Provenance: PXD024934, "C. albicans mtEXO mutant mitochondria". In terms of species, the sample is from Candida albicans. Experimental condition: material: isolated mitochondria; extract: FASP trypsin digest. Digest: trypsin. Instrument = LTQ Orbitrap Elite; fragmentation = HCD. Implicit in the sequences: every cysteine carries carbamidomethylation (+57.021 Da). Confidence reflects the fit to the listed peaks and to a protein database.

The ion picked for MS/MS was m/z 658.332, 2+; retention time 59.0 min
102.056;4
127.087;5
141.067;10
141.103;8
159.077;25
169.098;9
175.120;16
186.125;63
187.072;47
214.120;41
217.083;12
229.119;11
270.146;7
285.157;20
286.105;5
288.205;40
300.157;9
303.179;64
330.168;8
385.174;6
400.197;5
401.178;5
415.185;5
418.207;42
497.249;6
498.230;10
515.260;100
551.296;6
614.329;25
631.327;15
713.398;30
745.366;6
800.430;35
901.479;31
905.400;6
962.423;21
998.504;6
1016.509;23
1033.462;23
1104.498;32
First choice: GELDTSVVPN(deam)GAR
Assignment confidence: confident
Other possibilities: none
Modified residues: deamidation on N10; Elemental formula: C54H90N16O22; Calculated monoisotopic mass: 1314.6416 Da; Explained intensity: 61%; Cleavages seen: 10 of 12
Explained peaks:
- y5, 515.260
- y3, 303.179
- b2, 187.072
- y4, 418.207
- y8, 800.430
- y9, 901.479
- y7, 713.398
- y6, 614.329
- a2, 159.077
- y10, 1016.509
- y1, 175.120
- DT internal, 217.083
- LD internal, 229.119
- y5-NH3, 498.230
- b3, 300.157
- LDT internal, 330.168
- y10-H2O, 998.504
- y4-NH3, 401.178
- b4, 415.185
- y4-H2O, 400.197
- imm. E, 102.056